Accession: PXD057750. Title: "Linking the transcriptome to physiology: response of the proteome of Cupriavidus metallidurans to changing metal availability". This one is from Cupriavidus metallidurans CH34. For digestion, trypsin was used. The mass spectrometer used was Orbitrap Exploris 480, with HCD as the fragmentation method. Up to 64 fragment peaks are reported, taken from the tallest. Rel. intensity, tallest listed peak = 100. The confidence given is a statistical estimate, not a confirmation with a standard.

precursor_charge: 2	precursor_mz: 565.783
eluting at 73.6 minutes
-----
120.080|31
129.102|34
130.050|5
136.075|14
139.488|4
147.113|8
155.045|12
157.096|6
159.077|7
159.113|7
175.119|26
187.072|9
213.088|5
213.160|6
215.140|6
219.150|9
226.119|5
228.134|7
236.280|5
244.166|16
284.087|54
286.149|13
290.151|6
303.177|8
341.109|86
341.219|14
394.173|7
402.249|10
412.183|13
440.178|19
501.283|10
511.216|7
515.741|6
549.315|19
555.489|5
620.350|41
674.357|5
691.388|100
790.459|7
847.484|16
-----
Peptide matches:
#1 GN(-nh3)EGVAAFVQR: fair, 70%
#2 something unlisted: speculative, 30%
Neutral mass: 1129.551 Da
Annotation: 120.080 F immonium, 129.102 int. GV-CO, 155.045 b2, 157.096 int. GV, 159.077 int. EG-CO, 175.119 y1, 187.072 int. EG, 228.134 int. VQ, 284.087 b3, 286.149 y2-NH3, 290.151 int. AAF, 303.177 y2, 341.109 b4, 402.249 y3, 412.183 a5, 440.178 b5, 511.216 b6, 549.315 y4, 620.350 y5, 674.357 y6-NH3, 691.388 y6, 790.459 y7, 847.484 y8